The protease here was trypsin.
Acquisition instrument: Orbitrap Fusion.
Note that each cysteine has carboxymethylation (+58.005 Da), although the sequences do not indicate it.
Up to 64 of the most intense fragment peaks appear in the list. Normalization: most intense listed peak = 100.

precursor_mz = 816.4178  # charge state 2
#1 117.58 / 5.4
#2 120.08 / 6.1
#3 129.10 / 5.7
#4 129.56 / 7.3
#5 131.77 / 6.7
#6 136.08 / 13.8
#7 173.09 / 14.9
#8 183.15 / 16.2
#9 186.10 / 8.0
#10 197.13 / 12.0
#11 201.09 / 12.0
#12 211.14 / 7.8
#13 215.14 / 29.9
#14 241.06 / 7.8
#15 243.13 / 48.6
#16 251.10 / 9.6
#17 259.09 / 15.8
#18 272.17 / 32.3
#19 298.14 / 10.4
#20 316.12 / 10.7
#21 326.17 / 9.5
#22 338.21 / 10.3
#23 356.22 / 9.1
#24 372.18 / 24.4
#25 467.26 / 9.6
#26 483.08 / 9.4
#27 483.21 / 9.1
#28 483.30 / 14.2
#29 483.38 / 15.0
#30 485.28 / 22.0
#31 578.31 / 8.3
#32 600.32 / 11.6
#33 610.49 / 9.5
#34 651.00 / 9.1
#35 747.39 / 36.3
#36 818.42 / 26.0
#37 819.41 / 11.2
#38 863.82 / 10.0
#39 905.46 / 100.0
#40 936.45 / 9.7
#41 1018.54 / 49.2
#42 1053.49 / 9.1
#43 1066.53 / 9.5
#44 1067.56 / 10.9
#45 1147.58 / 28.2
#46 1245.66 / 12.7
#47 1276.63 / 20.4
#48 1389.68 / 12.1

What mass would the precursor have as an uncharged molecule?
1630.821 Da, where the mass equals 2 times (m/z − 1.00728).

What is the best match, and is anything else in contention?
ELLEQ(+0.98)ISAFDNVPR
Estimated confidence: 0.99

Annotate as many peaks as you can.
905.46 is y8 | 1018.54 is y9 | 243.13 is b2 | 747.39 is y6 | 272.17 is y2 | 215.14 is a2 | 1147.58 is y10 | 818.42 is y7 | 372.18 is int(LEQ(+0.98)) | 485.28 is y4 | 1276.63 is y11 | 259.09 is int(EQ(+0.98)) | 197.13 is int(VP) | 600.32 is y5 | 338.21 is b3-H2O | 467.26 is b4-H2O | 356.22 is b3 | 120.08 is immonium F